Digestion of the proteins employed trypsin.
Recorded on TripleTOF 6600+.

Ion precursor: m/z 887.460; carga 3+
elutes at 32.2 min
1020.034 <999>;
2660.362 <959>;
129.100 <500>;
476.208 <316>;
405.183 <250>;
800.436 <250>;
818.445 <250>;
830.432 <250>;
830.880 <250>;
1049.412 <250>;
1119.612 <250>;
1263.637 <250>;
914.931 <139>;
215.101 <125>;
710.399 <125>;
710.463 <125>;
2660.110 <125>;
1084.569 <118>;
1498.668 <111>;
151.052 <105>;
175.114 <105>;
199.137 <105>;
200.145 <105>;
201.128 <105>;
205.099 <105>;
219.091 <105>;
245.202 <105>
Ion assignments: 800.436 y14(2+), 1020.034 y18(2+), 1119.612 y20(2+), 818.445 b8, 405.183 b4-H2O, 476.208 b5-H2O, 2660.362 prec
Possible identities:
1) TASYAKPVNEVVSAVATSYRDYIR, toss-up, 60%